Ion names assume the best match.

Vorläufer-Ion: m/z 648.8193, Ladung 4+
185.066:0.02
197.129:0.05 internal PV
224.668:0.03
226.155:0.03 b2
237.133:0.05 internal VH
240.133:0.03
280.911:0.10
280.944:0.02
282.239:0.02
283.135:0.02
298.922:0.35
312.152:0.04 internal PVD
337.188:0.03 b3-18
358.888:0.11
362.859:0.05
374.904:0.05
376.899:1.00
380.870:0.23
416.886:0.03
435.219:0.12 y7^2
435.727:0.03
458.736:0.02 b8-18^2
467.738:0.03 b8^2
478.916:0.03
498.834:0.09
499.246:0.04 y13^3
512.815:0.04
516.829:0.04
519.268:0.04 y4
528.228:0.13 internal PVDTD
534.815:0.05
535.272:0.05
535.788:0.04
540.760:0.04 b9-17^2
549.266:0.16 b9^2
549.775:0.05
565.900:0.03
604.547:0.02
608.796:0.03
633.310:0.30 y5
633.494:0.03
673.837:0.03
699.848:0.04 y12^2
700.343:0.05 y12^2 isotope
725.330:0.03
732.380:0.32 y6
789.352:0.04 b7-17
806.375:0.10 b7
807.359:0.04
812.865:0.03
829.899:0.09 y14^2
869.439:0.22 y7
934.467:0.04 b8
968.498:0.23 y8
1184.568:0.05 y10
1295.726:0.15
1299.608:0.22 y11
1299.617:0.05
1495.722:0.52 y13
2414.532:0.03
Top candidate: KPEHANEKYPVDTDVHVNWTGR (0.99)
Modifications: none
Formula: C114H170N34O36
Calculated monoisotopic mass: 2591.2517 Da
Mass error: -1.4 ppm
Matched intensity: 51%
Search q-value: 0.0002
Order not fixed by the main ion series: K1-P2, E3-E7, T13-D14, W19-R22

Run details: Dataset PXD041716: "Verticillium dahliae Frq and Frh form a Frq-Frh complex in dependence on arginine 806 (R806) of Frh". In terms of species, the sample is from Verticillium dahliae JR2. The proteins underwent trypsin digestion. The spectra were recorded on Q Exactive HF. Peaks come from MaxQuant's processed lists, in which most multiply charged fragments are given as 1+.